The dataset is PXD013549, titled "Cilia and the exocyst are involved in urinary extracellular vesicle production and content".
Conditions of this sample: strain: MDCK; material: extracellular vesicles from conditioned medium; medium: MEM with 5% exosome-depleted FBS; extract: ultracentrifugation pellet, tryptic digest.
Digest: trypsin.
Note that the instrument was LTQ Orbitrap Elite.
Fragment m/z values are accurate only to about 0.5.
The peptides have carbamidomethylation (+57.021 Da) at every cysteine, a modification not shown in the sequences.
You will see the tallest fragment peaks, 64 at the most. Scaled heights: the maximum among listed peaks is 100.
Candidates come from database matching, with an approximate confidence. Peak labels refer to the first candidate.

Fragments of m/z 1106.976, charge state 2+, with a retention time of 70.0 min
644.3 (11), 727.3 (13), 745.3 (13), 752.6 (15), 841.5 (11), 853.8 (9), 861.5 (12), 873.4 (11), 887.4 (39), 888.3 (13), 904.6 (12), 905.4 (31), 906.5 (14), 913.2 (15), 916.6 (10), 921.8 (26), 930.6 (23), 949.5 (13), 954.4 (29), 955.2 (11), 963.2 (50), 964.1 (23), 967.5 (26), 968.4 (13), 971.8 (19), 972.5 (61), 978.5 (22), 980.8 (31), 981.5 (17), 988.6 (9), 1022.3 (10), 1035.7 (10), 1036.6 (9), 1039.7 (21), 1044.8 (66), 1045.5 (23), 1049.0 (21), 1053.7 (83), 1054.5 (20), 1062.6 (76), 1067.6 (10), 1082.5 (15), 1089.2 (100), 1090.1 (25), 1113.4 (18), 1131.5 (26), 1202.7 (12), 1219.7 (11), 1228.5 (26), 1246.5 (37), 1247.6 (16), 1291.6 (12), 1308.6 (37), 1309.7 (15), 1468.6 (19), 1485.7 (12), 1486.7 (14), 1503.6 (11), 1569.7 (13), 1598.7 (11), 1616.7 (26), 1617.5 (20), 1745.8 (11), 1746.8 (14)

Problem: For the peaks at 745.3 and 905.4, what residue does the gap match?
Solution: Taking the difference yields 160.1, in agreement with cysteine (C) with carbamidomethylation, residue mass 160.0.

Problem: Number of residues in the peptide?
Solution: Length: 18 residues.

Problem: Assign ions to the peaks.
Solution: 967.5 (y8), 1082.5 (y9), 1308.6 (y11), 1468.6 (y12), 1569.7 (y13), 904.6 (y15^2+), 644.3 (b5), 745.3 (b6), 905.4 (b7), 1131.5 (b9), 1246.5 (b10), 1503.6 (b12), 1616.7 (b13), 1745.8 (b14), 873.4 (b14^2+), 930.6 (b15^2+), 1062.6 (b17^2+), 949.5 (y8-H2O), 1291.6 (y11-NH3), 727.3 (b6-H2O), 887.4 (b7-H2O), 1113.4 (b9-H2O), 1228.5 (b10-H2O), 1485.7 (b12-H2O), 1486.7 (b12-NH3), 1598.7 (b13-H2O), 888.3 (b7-H2O iso1), 906.5 (b7 iso1), 968.4 (y8 iso1), 1247.6 (b10 iso1), 1309.7 (y11 iso1), 1617.5 (b13 iso1), 1746.8 (b14 iso1)

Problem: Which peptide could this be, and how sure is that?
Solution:
1) EEFTHTCPEDKEIENTYA (0.99)